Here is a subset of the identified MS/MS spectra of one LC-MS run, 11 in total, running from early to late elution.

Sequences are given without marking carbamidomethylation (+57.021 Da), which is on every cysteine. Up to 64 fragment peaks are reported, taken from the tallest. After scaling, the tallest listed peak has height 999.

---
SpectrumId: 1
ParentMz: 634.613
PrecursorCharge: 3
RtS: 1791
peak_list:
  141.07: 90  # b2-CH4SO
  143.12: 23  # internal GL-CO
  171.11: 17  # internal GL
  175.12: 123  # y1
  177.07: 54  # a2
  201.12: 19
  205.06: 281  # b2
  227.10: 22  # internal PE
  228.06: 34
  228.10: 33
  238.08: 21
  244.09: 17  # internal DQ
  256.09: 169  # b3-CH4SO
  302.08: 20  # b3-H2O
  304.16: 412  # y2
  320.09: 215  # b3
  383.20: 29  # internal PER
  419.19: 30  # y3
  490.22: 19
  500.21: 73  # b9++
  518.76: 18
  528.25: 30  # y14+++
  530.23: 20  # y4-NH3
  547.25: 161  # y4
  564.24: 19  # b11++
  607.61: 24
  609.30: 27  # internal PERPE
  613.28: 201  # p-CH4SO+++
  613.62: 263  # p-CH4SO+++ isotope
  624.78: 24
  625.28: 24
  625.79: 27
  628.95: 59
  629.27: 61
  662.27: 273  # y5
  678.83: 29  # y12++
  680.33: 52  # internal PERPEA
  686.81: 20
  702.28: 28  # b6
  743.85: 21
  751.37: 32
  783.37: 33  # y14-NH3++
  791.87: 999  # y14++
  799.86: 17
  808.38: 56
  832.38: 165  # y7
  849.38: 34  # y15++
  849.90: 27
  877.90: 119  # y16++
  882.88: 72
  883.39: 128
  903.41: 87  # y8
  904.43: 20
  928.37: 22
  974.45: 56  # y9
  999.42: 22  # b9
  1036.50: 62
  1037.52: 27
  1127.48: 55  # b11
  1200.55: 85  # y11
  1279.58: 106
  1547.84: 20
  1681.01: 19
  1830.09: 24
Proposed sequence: M(ox)GDPERPEAAGLDQDER [near certain]

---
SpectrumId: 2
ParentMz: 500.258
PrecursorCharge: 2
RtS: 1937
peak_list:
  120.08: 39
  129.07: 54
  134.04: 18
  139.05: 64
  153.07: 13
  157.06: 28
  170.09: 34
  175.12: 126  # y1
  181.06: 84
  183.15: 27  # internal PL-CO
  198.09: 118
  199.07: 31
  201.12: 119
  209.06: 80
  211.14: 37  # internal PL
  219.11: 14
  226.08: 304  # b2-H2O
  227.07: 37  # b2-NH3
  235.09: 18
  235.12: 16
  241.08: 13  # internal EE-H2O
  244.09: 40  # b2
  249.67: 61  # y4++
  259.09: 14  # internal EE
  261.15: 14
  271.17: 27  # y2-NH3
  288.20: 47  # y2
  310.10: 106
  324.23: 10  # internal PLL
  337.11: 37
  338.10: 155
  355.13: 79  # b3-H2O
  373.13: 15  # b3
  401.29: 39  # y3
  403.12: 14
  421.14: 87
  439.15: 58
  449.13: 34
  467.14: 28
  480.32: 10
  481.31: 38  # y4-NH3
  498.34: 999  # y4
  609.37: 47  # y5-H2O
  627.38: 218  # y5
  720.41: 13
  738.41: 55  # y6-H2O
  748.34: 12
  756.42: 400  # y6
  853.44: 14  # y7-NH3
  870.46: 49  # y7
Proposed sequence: (ac)-SNEEPLLR [near certain]

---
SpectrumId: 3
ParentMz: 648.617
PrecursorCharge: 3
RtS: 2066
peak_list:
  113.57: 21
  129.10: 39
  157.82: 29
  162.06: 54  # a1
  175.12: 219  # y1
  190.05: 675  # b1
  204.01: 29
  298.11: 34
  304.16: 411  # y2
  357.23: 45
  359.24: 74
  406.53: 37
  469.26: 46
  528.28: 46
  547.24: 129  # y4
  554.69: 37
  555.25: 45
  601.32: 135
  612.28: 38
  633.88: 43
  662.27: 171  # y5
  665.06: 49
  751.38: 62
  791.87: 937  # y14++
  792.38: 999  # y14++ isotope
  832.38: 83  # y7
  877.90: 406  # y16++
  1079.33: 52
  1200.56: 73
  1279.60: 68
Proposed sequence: (ac)-M(ox)GDPERPEAAGLDQDER [near certain]

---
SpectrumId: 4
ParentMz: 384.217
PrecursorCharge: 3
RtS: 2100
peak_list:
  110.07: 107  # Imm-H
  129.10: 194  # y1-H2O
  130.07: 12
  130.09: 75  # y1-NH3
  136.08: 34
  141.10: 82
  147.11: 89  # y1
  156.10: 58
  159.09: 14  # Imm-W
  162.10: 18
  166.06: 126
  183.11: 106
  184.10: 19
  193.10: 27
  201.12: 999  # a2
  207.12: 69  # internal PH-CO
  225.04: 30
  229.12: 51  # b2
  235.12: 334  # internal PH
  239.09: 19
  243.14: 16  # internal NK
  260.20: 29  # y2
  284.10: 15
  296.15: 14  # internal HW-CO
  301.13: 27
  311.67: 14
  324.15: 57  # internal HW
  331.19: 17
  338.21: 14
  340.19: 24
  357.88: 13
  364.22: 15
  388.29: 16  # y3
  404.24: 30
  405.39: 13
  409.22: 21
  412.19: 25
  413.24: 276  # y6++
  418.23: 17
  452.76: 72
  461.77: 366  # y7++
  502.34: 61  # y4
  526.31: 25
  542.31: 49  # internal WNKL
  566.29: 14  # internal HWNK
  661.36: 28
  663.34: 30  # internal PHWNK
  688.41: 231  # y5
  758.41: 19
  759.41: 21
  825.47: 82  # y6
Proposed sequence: DLPHWNKLK [near certain]

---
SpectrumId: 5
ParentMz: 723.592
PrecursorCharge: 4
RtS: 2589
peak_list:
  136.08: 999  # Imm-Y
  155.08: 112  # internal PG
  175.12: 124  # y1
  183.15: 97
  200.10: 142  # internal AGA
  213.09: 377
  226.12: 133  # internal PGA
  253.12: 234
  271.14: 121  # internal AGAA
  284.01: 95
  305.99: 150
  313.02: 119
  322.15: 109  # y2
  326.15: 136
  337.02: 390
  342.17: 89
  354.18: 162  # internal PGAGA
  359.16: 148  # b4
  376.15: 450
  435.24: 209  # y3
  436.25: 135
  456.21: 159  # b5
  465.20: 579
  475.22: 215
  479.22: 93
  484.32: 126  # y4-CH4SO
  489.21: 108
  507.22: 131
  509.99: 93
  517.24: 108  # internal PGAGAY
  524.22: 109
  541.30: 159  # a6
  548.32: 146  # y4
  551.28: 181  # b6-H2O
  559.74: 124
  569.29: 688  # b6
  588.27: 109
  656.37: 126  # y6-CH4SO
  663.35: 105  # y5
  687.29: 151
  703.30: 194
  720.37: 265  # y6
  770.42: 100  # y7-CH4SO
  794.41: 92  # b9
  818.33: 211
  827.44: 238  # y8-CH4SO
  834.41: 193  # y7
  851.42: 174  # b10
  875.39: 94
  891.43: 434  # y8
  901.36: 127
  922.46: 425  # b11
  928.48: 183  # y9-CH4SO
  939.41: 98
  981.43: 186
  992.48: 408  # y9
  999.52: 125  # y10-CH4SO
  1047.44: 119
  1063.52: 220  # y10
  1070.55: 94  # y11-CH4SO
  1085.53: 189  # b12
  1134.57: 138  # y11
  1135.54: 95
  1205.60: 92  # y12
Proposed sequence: VGDSPIPGAGAYADDTAGAAAATGNGDILM(ox)R [near certain]

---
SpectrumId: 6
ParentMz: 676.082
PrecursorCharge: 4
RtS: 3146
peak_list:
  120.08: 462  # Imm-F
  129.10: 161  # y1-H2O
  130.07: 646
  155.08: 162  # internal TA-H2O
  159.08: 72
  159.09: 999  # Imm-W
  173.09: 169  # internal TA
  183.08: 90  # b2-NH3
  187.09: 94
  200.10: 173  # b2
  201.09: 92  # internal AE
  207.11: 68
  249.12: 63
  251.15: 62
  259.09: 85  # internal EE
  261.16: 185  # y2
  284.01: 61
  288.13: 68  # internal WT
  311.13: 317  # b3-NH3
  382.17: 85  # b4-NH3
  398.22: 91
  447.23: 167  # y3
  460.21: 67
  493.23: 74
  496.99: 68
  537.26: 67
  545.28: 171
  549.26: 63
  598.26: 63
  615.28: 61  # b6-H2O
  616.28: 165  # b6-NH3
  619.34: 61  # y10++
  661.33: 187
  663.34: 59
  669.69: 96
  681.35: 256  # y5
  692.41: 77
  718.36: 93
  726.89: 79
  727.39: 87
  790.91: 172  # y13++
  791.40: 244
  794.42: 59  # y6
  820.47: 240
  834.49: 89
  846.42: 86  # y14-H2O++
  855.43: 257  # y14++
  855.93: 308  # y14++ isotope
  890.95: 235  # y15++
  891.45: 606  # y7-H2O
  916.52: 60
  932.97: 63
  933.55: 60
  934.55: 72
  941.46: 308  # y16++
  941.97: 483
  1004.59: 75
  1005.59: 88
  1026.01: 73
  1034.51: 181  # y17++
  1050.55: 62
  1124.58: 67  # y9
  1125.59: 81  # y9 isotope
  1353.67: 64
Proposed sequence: QAQASFWTAEEVDLSKDLPHWNK isolated at M+1 [very likely]

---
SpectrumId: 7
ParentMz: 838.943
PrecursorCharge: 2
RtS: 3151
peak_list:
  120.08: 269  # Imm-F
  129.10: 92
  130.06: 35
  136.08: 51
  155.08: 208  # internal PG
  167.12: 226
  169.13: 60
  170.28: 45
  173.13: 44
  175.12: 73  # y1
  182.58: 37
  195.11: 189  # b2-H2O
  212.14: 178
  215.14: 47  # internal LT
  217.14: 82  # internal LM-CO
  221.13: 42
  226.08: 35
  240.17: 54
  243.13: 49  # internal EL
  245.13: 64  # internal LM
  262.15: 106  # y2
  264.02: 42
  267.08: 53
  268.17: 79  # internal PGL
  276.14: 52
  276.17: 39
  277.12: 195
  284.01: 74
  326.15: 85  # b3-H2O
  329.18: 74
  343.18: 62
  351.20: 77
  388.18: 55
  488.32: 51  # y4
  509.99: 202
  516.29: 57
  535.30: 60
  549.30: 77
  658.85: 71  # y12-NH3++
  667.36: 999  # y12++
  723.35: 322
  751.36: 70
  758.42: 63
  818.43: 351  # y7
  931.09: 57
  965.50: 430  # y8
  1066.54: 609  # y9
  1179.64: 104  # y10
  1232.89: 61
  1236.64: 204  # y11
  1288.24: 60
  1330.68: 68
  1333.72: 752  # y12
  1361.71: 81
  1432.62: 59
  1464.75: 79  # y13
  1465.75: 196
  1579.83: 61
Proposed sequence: (ac)-GLMPGLTFSNELISR [very likely]

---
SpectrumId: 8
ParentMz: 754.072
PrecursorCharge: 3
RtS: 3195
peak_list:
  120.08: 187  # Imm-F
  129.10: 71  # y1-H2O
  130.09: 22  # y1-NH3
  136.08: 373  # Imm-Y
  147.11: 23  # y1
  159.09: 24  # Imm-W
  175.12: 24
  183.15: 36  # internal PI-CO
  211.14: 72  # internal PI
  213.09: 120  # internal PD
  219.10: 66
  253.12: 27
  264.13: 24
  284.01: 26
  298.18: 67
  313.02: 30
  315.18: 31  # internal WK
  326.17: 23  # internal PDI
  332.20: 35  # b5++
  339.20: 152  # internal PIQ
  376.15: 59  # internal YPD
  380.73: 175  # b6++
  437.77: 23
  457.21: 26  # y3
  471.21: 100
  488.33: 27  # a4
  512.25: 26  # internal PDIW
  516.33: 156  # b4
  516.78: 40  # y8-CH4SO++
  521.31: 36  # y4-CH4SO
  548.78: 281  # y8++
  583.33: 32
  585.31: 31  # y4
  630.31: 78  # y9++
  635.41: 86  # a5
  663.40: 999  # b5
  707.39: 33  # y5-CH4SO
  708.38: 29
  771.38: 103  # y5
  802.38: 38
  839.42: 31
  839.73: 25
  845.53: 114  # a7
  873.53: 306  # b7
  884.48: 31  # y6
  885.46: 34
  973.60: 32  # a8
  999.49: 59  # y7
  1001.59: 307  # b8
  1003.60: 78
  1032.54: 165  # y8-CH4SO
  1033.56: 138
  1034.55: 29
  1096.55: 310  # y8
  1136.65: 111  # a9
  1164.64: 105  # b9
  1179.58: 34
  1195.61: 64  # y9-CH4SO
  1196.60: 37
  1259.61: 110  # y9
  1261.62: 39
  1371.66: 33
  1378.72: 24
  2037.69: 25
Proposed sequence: RFVIFPIQYPDIWKM(ox)YK [near certain]

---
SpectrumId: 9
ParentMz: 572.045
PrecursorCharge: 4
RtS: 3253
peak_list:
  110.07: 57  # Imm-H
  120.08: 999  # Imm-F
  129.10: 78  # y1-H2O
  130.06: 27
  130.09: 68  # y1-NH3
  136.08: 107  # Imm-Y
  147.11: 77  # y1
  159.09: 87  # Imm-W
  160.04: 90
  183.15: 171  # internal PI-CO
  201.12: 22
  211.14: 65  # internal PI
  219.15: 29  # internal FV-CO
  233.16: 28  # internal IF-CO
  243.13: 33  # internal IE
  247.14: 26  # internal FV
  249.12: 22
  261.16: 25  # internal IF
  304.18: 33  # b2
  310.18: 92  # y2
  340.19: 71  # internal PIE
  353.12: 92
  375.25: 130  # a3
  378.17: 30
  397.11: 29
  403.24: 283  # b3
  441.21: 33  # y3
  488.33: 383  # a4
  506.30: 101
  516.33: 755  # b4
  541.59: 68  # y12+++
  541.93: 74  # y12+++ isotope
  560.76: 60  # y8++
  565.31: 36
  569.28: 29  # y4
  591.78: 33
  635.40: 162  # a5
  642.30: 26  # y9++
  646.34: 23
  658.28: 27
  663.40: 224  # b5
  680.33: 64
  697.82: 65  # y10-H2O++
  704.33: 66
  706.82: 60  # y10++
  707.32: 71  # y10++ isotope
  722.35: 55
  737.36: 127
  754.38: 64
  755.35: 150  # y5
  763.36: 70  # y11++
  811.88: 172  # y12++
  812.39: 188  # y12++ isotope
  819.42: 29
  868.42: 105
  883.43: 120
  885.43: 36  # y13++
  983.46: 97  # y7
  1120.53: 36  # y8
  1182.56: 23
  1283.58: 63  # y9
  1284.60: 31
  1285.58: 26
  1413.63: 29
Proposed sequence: RFVIFPIEYHDIWQMYK [near certain]

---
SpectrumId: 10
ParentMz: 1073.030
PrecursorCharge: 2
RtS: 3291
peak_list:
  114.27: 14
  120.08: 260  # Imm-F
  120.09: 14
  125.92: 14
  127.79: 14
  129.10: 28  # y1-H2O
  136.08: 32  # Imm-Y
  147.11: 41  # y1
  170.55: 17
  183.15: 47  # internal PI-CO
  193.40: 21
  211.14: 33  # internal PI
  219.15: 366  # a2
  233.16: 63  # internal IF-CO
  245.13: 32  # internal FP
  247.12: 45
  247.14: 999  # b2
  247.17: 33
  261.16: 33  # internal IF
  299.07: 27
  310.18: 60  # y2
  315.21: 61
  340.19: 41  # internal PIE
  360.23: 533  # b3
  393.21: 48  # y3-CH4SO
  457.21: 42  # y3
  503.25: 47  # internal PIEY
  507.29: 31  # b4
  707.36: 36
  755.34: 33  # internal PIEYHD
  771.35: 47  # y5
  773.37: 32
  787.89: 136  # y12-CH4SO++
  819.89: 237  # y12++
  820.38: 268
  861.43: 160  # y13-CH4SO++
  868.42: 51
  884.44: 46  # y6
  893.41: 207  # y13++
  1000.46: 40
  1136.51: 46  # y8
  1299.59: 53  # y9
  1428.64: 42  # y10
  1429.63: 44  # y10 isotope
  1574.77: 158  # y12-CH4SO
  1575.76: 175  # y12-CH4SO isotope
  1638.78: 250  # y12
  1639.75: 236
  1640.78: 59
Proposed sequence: FVIFPIEYHDIWQM(ox)YK [near certain]

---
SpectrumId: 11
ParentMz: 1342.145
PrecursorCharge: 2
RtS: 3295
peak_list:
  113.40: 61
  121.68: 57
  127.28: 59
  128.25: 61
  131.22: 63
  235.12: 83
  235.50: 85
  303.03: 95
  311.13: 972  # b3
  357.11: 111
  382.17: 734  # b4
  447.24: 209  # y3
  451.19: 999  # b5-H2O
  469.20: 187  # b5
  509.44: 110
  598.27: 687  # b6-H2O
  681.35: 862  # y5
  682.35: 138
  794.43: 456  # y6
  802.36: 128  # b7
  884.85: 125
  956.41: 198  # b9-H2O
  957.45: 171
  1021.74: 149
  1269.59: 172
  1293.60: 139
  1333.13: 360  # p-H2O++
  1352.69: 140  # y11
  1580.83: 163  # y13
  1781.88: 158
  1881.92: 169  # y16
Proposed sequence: (pyro)-QAQASFWTAEEVDLSKDLPHWNK [very likely]

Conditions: Sample organism: Homo sapiens. Proteolytic enzyme: trypsin. Fragmentation was done with HCD.